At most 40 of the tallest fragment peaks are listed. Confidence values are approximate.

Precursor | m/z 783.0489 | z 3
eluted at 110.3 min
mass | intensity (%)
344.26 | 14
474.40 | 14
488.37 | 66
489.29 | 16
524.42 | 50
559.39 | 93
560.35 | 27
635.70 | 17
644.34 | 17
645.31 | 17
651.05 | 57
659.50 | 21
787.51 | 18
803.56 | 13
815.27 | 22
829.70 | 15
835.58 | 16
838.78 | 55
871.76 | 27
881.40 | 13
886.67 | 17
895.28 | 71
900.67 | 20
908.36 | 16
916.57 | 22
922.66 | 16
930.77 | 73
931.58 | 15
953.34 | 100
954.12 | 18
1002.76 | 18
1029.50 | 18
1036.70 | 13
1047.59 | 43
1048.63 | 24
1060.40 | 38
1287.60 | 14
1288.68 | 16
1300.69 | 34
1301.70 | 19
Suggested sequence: DLDVYITHTNQPDYIAGANAR - very high
Mods: none | Precursor error: +0.4 ppm | Explained intensity: 74% | Backbone bonds with an ion: 10 of 20 | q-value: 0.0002 | Taxon: Bdellovibrio bacteriovorus
Fragment matches: 344.26 [b3] | 488.37 [y5] | 489.29 [y5 iso1] | 524.42 [y10++] | 559.39 [y6] | 560.35 [y6 iso1] | 651.05 [b11++] | 815.27 [y15++] | 829.70 [b14-H2O++] | 835.58 [y8] | 838.78 [b14++] | 871.76 [y16++] | 895.28 [b15++] | 930.77 [b16++] | 953.34 [y17++] | 1002.76 [y18++] | 1047.59 [y10] | 1048.63 [y10 iso1] | 1060.40 [y19++] | 1300.69 [b11] | 1301.70 [b11 iso1]

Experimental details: The digest was prepared with trypsin. Note that fragmentation was by CID. Expect fragment mass errors of up to 0.5 m/z.